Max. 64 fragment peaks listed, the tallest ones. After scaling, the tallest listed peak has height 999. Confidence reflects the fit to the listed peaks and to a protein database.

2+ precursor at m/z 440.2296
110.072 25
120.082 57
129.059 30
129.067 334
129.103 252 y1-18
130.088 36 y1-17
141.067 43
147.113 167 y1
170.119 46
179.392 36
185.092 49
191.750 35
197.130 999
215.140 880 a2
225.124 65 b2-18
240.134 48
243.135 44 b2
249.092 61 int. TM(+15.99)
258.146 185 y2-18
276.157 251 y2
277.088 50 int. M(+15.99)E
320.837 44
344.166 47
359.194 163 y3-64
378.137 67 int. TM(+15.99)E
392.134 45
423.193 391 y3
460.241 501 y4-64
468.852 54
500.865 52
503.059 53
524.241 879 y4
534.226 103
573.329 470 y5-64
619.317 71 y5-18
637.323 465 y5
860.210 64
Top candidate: EILTM(+15.99)EK
Posterior probability: 99%
Close rivals: none in contention
Modified residues: oxidation on M5; Mass error: +3.1 ppm; Share of listed intensity explained: 70%; Backbone bonds with an ion: 5 of 6; Protein: Kinetochore protein Spc24 (SPC24, Q8NBT2); Position in protein: 54-60; Species: Homo sapiens; Measured neutral mass: 878.445 Da

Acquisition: Derived from Homo sapiens. Digestion protease: trypsin. Peptide fragmentation: HCD.